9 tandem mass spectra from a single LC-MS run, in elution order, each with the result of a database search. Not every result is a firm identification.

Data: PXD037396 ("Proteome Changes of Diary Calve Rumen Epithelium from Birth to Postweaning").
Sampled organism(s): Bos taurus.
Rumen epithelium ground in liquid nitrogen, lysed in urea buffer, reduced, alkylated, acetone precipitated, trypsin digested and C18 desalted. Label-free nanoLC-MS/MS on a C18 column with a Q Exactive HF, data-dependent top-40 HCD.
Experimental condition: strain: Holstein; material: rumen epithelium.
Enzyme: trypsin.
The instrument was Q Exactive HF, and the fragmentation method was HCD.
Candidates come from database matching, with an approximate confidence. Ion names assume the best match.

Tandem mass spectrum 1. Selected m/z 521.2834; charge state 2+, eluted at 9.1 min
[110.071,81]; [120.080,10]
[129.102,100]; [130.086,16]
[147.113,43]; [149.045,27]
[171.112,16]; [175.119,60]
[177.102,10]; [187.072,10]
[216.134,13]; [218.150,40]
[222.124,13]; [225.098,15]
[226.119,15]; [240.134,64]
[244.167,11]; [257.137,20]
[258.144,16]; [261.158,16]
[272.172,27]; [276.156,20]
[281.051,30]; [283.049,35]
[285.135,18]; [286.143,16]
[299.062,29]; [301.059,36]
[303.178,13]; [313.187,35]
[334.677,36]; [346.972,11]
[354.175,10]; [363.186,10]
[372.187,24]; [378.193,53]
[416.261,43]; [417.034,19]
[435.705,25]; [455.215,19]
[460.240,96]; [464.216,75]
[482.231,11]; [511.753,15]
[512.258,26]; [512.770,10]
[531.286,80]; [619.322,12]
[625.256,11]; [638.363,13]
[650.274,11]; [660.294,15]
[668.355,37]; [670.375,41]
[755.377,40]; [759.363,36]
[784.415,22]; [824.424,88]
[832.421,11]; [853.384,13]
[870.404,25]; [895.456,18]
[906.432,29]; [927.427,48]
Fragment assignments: nothing assigned
Top hit: none found

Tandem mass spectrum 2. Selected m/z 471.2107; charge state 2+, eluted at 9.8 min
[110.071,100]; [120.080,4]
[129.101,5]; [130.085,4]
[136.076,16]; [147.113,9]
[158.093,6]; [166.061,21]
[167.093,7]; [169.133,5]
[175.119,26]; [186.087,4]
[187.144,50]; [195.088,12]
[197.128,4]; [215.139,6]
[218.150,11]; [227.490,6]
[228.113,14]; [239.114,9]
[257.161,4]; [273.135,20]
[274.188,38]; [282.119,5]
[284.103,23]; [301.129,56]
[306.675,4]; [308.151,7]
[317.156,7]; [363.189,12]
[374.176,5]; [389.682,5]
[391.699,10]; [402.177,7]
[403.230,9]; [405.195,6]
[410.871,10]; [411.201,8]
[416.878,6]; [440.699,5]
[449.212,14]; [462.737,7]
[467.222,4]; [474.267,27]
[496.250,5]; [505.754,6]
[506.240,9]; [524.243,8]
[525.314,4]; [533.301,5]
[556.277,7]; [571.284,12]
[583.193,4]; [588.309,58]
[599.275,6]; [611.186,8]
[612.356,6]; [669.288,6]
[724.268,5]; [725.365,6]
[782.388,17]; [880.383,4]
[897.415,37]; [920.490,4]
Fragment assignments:
m/z 110.071: H immonium
m/z 129.101: y1-H2O
m/z 130.085: y1-NH3
m/z 147.113: y1
m/z 218.150: y2
m/z 306.675: y6(2+)
m/z 525.314: y5
m/z 583.193: a6
m/z 611.186: b6
m/z 612.356: y6
m/z 724.268: b7
Top hit: C[Pyro-carbamidomethyl]GESGHLAK - weak, 45%

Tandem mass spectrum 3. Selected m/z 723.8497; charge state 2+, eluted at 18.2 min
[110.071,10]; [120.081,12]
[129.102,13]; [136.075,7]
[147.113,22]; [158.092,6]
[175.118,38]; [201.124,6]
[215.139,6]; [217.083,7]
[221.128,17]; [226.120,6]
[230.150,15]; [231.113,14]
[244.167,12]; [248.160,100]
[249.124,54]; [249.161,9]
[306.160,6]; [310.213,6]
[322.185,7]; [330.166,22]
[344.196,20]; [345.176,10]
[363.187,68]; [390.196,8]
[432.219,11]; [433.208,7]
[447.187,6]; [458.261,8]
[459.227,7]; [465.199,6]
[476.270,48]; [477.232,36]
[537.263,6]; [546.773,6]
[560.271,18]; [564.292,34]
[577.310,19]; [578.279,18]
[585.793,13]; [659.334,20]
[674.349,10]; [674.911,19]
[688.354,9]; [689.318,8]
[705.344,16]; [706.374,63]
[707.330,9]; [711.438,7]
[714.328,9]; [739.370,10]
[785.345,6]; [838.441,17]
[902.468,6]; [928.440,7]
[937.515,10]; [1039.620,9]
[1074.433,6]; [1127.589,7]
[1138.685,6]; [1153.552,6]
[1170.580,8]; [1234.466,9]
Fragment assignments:
m/z 120.081: F immonium
m/z 158.092: y1-NH3
m/z 175.118: y1
m/z 249.124: a2
m/z 433.208: y3
m/z 537.263: y8(2+)
m/z 585.793: y9(2+)
m/z 674.349: y5
m/z 928.440: y7-NH3
m/z 1153.552: y9-NH3
m/z 1170.580: y9
Top hit: FEPQN[Deamidated]RQLEER - very weak, 25% / FEPQNR[Deamidated]QLEER - very weak, 15% / FEPQ[Deamidated]NRQLEER - very weak, 15% / FEPQNRQ[Deamidated]LEER - very weak, 10%
Localization is not certain.

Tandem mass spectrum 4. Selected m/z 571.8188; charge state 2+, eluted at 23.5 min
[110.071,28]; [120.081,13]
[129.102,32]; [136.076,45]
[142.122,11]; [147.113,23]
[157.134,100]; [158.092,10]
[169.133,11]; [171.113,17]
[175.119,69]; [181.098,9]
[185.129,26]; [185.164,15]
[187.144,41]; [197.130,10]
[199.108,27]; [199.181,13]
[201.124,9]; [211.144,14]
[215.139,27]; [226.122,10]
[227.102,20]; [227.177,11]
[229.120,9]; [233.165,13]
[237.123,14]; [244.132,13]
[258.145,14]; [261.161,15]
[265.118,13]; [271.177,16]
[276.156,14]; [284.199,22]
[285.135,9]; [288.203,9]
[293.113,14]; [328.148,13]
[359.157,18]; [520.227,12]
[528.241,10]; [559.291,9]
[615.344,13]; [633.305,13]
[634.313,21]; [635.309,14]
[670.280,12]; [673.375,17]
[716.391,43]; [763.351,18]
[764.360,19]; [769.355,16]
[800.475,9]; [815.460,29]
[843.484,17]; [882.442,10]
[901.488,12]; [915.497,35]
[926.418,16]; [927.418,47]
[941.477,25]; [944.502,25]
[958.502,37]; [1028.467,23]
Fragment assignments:
m/z 157.134: a2
m/z 158.092: y1-NH3
m/z 175.119: y1
m/z 185.129: b2
m/z 271.177: y2-NH3
m/z 288.203: y2
m/z 673.375: y5
m/z 843.484: y7
m/z 941.477: y8-NH3
m/z 958.502: y8
Top hit: AIDGLNR[Deamidated]NIR - very strong, 98%

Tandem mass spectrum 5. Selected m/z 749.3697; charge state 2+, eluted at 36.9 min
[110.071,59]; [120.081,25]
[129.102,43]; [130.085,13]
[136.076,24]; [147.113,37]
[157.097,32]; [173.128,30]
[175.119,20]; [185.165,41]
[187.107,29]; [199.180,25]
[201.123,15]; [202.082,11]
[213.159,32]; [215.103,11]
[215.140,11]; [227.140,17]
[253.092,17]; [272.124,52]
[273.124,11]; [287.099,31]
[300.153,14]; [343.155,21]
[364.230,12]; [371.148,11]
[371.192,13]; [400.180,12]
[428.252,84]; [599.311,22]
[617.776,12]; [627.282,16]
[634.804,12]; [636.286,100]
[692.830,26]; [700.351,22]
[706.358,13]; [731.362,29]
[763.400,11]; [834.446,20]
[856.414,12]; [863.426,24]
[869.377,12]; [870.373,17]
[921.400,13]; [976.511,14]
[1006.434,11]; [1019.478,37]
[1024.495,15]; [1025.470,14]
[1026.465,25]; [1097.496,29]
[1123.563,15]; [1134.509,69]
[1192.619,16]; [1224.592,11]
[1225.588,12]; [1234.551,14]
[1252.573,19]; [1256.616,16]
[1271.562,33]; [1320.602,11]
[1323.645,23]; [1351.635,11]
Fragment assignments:
m/z 110.071: H immonium
m/z 129.102: y1-H2O
m/z 130.085: y1-NH3
m/z 136.076: Y immonium
m/z 147.113: y1
m/z 199.180: a2
m/z 364.230: b3
m/z 371.192: internal QEL
m/z 617.776: b10-H2O(2+)
m/z 627.282: y10-H2O(2+)
m/z 636.286: y10(2+)
m/z 692.830: y11(2+)
m/z 834.446: y7
m/z 921.400: b7
m/z 1134.509: y9
m/z 1234.551: b10-H2O
m/z 1252.573: b10
m/z 1271.562: y10
m/z 1351.635: b11
Top hit: LLHDYQELMSVK with a sodium ion in place of a proton (+21.982 Da); the site is not settled - strong, 90%

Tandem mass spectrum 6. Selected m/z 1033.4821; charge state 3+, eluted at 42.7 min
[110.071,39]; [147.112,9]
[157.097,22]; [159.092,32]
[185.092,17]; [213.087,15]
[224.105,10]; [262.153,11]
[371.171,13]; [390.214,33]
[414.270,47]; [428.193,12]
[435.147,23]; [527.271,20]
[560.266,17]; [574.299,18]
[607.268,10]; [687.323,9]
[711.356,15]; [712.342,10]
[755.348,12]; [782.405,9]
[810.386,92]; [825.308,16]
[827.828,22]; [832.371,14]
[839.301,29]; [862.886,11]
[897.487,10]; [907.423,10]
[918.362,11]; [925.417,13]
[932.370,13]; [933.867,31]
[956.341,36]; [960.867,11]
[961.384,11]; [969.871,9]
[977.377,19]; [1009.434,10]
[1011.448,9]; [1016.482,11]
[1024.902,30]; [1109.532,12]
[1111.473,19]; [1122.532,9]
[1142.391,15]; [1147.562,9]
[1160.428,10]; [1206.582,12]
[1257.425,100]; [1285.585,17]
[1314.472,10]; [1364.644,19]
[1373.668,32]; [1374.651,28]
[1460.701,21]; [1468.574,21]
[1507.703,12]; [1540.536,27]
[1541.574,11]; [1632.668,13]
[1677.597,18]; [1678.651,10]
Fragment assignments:
m/z 110.071: H immonium
m/z 147.112: y1
m/z 157.097: a2
m/z 159.092: W immonium
m/z 185.092: b2
m/z 371.171: b3
m/z 414.270: y4
m/z 428.193: b4
m/z 574.299: y5
m/z 711.356: y6
m/z 755.348: b14(2+)
m/z 782.405: y7
m/z 862.886: b16(2+)
m/z 1009.434: b10
m/z 1011.448: b19(2+)
m/z 1122.532: b11
m/z 1147.562: y10
m/z 1285.585: b12
m/z 1373.668: y12
m/z 1460.701: y13
Top hit: SPWGC[Carbamidomethyl]VGHGALYHSQSPEAFFAHC[Carbamidomethyl]PGIK isolated at M+1 - strong, 85%

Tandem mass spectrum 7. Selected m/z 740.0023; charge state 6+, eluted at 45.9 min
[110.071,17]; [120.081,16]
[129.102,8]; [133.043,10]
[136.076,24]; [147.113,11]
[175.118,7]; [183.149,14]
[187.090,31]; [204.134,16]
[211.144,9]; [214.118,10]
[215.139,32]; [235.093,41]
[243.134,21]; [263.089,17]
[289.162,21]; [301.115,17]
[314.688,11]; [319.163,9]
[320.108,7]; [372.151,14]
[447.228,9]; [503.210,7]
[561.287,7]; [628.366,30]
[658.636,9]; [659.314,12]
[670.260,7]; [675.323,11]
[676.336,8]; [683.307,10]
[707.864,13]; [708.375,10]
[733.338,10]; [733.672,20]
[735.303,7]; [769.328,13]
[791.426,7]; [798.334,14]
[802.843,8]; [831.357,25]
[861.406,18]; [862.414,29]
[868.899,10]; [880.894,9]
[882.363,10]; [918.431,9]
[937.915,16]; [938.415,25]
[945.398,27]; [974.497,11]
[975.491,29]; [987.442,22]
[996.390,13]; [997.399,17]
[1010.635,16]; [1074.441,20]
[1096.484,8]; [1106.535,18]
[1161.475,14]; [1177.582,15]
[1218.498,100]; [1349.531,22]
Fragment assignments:
m/z 110.071: H immonium
m/z 120.081: F immonium
m/z 129.102: y1-H2O
m/z 133.043: C(cam) immonium
m/z 136.076: Y immonium
m/z 147.113: y1
m/z 447.228: y3
m/z 503.210: b8(2+)
m/z 659.314: y5
m/z 868.899: y14(2+)
m/z 918.431: y7
m/z 1161.475: b20-NH3(2+)
Top hit: AYHPQC[Carbamidomethyl]FTC[Carbamidomethyl]VVC[Carbamidomethyl]AC[Carbamidomethyl]PLEGTSFIVDQANRPHC[Carbamidomethyl]VPDYHK isolated at M+1 - weak, 60%

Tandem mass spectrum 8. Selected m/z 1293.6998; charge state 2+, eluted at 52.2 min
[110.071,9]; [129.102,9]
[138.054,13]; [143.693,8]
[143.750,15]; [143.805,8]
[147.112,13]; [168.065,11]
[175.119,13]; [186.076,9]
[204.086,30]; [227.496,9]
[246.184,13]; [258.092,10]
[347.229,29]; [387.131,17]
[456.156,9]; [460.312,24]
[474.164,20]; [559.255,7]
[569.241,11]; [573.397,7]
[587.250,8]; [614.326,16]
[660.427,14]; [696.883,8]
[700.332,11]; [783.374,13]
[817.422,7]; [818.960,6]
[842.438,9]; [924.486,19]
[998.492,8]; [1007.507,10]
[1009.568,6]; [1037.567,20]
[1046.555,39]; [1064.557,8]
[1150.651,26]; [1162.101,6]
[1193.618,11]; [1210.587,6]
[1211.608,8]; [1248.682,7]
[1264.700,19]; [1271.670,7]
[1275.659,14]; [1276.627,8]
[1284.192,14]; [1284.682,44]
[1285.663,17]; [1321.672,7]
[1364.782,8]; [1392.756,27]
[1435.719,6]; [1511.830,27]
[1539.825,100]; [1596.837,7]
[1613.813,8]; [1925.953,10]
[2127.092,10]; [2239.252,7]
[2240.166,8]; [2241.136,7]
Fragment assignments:
m/z 129.102: y1-H2O
m/z 147.112: y1
m/z 246.184: y2
m/z 258.092: internal PC[Carbamidomethyl]
m/z 347.229: y3
m/z 387.131: internal PC[Carbamidomethyl]E
m/z 460.312: y4
m/z 474.164: internal PC[Carbamidomethyl]ES
m/z 573.397: y5
m/z 587.250: internal PC[Carbamidomethyl]ESL
m/z 614.326: b5
m/z 660.427: y6
m/z 696.883: b12(2+)
m/z 700.332: internal PC[Carbamidomethyl]ESLL
m/z 924.486: b8
m/z 998.492: b17-NH3(2+)
m/z 1037.567: b9
m/z 1046.555: y9
m/z 1150.651: b10
m/z 1162.101: b20-NH3(2+)
m/z 1193.618: y10
m/z 1264.700: b11
m/z 1284.192: precursor-H2O(2+)
m/z 1284.682: precursor-NH3(2+)
m/z 1321.672: y11
m/z 1392.756: b12
m/z 1435.719: y12
m/z 1511.830: a13
m/z 1539.825: b13
m/z 1925.953: b16
m/z 2240.166: y19-NH3
Top hit: LSQERPNVLLNQFPC[Carbamidomethyl]ESLLTVK isolated at M+1 - very strong, 99%

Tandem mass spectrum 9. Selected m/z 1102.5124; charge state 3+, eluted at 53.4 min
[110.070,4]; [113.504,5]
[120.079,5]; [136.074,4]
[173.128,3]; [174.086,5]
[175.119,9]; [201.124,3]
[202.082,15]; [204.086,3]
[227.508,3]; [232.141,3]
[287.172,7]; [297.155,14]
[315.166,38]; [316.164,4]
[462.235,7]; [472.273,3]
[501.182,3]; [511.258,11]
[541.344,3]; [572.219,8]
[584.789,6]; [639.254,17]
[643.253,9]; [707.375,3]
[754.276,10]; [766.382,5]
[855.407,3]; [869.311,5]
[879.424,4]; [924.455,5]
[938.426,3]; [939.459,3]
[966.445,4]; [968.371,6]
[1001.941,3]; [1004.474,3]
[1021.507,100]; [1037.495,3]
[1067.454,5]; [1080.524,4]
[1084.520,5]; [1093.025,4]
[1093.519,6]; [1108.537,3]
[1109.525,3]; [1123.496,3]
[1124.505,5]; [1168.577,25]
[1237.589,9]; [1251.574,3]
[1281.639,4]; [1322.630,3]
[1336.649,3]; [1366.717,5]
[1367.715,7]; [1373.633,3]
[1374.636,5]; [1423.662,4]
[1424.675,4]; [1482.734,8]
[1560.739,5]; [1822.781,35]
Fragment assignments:
m/z 110.070: H immonium
m/z 120.079: F immonium
m/z 136.074: Y immonium
m/z 175.119: y1
m/z 297.155: internal NSL-H2O
m/z 315.166: internal NSL
m/z 462.235: internal NSLF
m/z 511.258: y8(2+)
m/z 584.789: y9(2+)
m/z 766.382: y5
m/z 924.455: y7
m/z 1004.474: y8-NH3
m/z 1021.507: y8
m/z 1168.577: y9
m/z 1482.734: y12
Top hit: EQYYHKMN[Deamidated]FSPPGDKNSLFPGTWYLER - weak, 45% / EQ[Deamidated]YYHKMNFSPPGDKNSLFPGTWYLER - very weak, 25% / EQYYHKMNFSPPGDKNSLFPGTWYLER isolated at M+1 - very weak, 15%
The 1 Da shift has two readings: isotope or deamidation.